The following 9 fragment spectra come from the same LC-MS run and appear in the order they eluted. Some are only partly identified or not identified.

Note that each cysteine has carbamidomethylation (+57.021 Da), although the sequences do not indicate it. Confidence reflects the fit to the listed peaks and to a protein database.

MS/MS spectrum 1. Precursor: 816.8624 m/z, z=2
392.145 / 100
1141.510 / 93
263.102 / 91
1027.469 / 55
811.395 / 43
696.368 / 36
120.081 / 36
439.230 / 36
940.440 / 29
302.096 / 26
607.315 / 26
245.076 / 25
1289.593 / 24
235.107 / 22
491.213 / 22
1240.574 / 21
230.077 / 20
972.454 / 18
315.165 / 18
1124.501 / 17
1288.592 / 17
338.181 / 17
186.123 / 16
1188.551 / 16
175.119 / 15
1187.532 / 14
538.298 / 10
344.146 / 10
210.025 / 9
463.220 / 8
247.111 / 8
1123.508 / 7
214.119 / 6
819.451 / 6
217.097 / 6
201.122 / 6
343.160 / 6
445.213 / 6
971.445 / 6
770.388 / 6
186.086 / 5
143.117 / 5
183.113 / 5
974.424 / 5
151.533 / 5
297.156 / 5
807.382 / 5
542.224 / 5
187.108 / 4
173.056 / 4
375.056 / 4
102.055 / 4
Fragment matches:
392.145 b3
1141.510 y10
263.102 b2
1027.469 y9
811.395 y7
696.368 y6
120.081 imm. F
439.230 y3
940.440 y8
302.096 internal-EDG
245.076 internal-DE
235.107 a2
491.213 b4
1240.574 y11
338.181 y2
186.123 internal-VN-CO
175.119 y1
538.298 y4
344.146 internal-DEV
463.220 a4
1123.508 y10-H2O
214.119 internal-VN
201.122 internal-TV
343.160 internal-EVN
183.113 internal-TV-H2O
173.056 internal-DG
102.055 imm. E
Putative IDs:
1. FDEVNSEDGTVTYR as its M+1 isotope | very strong, 99%

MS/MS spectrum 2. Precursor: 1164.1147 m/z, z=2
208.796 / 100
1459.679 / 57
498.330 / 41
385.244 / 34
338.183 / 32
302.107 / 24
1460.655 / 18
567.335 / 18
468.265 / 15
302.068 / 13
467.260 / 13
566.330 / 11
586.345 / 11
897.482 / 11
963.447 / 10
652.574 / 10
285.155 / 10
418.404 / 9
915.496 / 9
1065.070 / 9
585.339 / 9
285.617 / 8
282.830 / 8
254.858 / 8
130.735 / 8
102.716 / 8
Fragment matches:
1459.679 y11
498.330 b5
385.244 b4
338.183 y2
Putative IDs:
1. VITAIIAGKPQNNVYYQDYR as its M+1 isotope | weak, 60%

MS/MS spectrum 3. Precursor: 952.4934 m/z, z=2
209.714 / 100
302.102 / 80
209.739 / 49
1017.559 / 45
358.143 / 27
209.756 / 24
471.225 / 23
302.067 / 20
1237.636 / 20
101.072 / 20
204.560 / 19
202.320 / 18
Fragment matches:
1017.559 y10
358.143 b3
471.225 b4
101.072 imm. Q
Putative IDs:
1. MPEISNNVSTVAAQVSVR as its M+2 isotope | weak, 60%

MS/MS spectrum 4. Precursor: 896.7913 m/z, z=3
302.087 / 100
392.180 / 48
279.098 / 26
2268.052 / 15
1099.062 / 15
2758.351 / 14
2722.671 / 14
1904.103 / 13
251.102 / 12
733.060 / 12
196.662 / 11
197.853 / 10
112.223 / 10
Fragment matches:
392.180 b3
279.098 b2
1099.062 y22++
251.102 a2
Putative IDs:
1. DYIVPM[+15.9949]VTEEPSVVAASSHGASIIAK as its M+1 isotope | weak, 60%

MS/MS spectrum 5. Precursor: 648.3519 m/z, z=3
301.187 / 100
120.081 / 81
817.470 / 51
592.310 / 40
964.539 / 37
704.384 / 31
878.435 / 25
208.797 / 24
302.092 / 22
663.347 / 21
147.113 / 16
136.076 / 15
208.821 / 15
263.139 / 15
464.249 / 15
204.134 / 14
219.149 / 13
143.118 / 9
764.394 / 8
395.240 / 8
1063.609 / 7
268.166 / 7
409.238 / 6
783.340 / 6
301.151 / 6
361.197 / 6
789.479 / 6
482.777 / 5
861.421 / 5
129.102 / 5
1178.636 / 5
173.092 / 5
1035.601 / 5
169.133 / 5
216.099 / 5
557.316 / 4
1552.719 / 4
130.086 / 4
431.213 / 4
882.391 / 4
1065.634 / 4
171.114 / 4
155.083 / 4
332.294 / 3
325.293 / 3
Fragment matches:
301.187 y3
120.081 imm. F
817.470 b7
592.310 y6
964.539 b8
704.384 b6
878.435 y9
663.347 y7
147.113 y1
136.076 imm. Y
464.249 y4
204.134 y2
764.394 y8
1063.609 b9
409.238 b7++
301.151 internal-TAGA
361.197 b3
789.479 a7
482.777 b8++
129.102 y1-H2O
173.092 internal-TA
216.099 internal-NT
557.316 b5
130.086 y1-NH3
431.213 y9-NH3++
155.083 internal-PG
Putative IDs:
1. FGRPVFIFVNTAGAYPGK as its M+2 isotope | very strong, 99%

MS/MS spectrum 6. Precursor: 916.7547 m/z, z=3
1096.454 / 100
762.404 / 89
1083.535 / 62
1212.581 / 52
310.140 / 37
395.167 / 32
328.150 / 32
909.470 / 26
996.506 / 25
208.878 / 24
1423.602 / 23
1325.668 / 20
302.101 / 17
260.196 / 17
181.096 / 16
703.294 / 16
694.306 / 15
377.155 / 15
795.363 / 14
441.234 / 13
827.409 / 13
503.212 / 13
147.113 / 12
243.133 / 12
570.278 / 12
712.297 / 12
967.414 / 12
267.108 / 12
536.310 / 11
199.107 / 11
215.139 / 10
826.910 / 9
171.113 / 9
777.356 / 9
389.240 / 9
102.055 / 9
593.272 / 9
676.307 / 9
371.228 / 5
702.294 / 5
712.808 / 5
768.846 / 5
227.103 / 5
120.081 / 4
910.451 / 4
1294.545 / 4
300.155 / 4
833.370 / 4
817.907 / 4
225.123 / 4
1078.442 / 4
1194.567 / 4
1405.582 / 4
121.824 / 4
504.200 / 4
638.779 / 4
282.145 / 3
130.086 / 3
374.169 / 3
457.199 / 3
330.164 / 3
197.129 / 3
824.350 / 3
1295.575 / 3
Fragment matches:
1096.454 b10
762.404 y6
1083.535 y9
1212.581 y10
310.140 internal-EPT-H2O
395.167 b3
328.150 internal-EPT
909.470 y7
996.506 y8
1423.602 b13
1325.668 y11
302.101 internal-N[+0.9840]GE
260.196 y2
181.096 internal-PT-H2O
703.294 b13-H2O++
694.306 b6
377.155 b3-H2O
795.363 b7
441.234 internal-PTEI
827.409 y14++ M+1
503.212 internal-PEFE
147.113 y1
243.133 internal-EI
570.278 internal-PTEIE
712.297 b13++
967.414 b9
267.108 b2
536.310 y4
199.107 internal-PT
215.139 internal-EI-CO
826.910 y14++
171.113 internal-PT-CO
777.356 b7-H2O
389.240 y3
102.055 imm. E
593.272 b5
676.307 b6-H2O
371.228 y3-H2O
768.846 b14++
227.103 internal-EP
120.081 imm. F
1294.545 b12
300.155 internal-PTT
833.370 b15++
817.907 y14-H2O++
225.123 internal-EI-H2O
1078.442 b10-H2O
1194.567 y10-H2O
1405.582 b13-H2O
638.779 b12-H2O++
282.145 internal-PTT-H2O
130.086 y1-NH3
374.169 internal-FPE
330.164 internal-IES
824.350 b15-H2O++
Putative IDs:
1. HEQPTTTN[+0.9840]GEPTEIESSFPEFELK | strong, 95%

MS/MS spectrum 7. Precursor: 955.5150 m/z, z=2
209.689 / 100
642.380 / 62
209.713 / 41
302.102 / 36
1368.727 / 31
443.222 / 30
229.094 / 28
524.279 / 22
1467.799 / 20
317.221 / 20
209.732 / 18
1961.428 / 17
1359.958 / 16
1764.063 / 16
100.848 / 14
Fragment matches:
642.380 y6
1368.727 y13
443.222 b4
229.094 b2
524.279 b5-H2O
1467.799 y14
317.221 y3
Putative IDs:
1. NNLTVGENIELAPVELGK | strong, 90%

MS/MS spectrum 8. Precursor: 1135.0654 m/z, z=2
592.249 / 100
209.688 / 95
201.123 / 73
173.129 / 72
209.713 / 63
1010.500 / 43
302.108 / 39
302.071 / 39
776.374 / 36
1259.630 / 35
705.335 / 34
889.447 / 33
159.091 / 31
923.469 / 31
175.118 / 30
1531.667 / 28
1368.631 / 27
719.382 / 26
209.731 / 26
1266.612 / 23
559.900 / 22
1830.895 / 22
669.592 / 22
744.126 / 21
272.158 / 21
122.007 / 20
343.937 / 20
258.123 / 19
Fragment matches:
592.249 y4
776.374 y6
1259.630 y10
705.335 y5
889.447 y7
175.118 y1
1266.612 b11
1830.895 y15
Putative IDs:
1. LPQVDQQEAQEILAICEQR as its M+1 isotope | strong, 85%

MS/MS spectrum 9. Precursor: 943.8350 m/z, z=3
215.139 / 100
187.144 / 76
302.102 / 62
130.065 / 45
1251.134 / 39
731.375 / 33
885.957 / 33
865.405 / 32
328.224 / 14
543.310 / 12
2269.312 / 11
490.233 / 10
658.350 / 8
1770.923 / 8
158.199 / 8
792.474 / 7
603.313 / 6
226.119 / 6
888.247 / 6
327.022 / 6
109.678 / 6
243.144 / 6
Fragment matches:
215.139 b2
187.144 a2
1251.134 y23++
885.957 y16++
865.405 y8
328.224 b3
490.233 y9++
1770.923 y16
603.313 y11++
226.119 internal-QP
Putative IDs:
1. TLLPGATYIQPPKQDLLNPFGSDSQK as its M+1 isotope | weak, 60%

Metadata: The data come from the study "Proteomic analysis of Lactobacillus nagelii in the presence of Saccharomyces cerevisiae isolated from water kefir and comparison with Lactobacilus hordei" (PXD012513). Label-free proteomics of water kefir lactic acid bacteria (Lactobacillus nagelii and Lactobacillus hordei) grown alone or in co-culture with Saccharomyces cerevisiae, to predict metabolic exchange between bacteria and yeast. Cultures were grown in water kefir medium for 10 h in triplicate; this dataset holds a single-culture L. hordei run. The sample: organism: Liquorilactobacillus hordei; strain: TMW 1.1822; material: whole culture cells; treatment: none (single culture); time: 10 hour; medium: water kefir medium. Digest: trypsin. Acquired on Q Exactive HF with HCD.